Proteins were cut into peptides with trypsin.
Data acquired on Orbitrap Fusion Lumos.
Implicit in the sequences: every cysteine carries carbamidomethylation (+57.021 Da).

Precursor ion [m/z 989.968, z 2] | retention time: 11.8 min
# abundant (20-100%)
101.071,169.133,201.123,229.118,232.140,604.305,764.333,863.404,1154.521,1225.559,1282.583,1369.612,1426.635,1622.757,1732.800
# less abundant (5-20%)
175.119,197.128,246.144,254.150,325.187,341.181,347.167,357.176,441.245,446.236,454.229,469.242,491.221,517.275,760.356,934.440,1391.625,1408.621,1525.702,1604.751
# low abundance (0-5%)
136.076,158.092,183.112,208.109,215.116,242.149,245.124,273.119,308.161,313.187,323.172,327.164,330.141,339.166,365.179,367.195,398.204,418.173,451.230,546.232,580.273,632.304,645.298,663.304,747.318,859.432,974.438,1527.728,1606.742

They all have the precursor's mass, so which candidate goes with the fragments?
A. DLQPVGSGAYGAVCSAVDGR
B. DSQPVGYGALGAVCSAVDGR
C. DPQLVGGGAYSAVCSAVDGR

The answer is A, DLQPVGSGAYGAVCSAVDGR.

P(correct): 0.99
Explained peaks: y1 at 175.12, y2 at 232.14, y3 at 347.17, y4 at 446.24, y5 at 517.28, y6 at 604.31, y7 at 764.33, y8 at 863.40, y9 at 934.44, y11 at 1154.52, y12 at 1225.56, y13 at 1282.58, y14 at 1369.61, y15 at 1426.64, y16 at 1525.70, y17 at 1622.76, b2 at 229.12, b3 at 357.18, b4 at 454.23, y1-NH3 at 158.09, y2-NH3 at 215.12, y3-NH3 at 330.14, y10-NH3 at 974.44, y15-H2O at 1408.62, y17-H2O at 1604.75, y18-H2O at 1732.80, b3-H2O at 339.17, a2 at 201.12, internal-PV-CO at 169.13, internal-PV at 197.13, internal-LQ at 242.15, internal-PVG at 254.15, internal-GSGA at 273.12, internal-QPV at 325.19, internal-PVGS at 341.18, internal-PVGSG at 398.20, internal-AVCS at 418.17, internal-PVGSGA at 469.24, immonium Q at 101.07, immonium Y at 136.08